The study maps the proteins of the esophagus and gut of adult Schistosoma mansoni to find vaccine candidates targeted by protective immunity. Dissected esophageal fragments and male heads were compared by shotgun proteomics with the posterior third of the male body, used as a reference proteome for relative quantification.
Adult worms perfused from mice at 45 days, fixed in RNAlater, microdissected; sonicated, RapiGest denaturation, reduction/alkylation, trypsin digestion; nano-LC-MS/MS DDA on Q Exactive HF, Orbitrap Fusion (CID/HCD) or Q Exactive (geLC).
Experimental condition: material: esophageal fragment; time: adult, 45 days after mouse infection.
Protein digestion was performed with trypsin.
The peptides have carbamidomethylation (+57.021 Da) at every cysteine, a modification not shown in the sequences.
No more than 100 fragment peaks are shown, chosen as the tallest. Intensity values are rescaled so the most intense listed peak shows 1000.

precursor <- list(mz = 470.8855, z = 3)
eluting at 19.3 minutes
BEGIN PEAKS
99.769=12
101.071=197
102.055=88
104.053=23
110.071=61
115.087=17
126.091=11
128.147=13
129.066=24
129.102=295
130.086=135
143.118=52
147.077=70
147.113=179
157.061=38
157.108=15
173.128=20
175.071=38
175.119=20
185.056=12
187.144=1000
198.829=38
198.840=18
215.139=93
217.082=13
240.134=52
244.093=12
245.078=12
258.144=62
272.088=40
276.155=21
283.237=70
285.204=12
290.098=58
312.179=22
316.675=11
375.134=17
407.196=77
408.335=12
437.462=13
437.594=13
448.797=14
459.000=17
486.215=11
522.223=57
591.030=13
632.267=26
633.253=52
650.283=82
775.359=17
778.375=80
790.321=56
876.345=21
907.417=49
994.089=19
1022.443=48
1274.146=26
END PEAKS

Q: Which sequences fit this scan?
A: {"TISSDEKQDMEK": "99%"}

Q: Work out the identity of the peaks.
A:
immonium Q	101.071
immonium E	102.055
immonium M	104.053
y1-H2O	129.102
y1-NH3	130.086
SS-CO internal	147.077
y1	147.113
SS-H2O internal	157.061
SS internal	175.071
a2	187.144
b2	215.139
DE-CO internal	217.082
QD internal	244.093
DE internal	245.078
y2-H2O	258.144
SSD-H2O internal	272.088
y2	276.155
SSD internal	290.098
QDM internal	375.134
y3	407.196
b5-H2O	486.215
y4	522.223
y5-H2O	632.267
y5-NH3	633.253
y5	650.283
y6	778.375
y7	907.417
y8	1022.443

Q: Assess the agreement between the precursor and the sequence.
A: The deviation from the calculated m/z of 470.8854 is +0.2 ppm.

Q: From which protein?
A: Arrestin_C domain-containing protein (A0A3Q0KKE8), residues 418 to 429 (not unique: other genes encoding it, 2).

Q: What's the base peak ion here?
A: Peak m/z 187.144 -> a2: the first 2 residues (TI), charge 1+, minus CO.

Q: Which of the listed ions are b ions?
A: b2.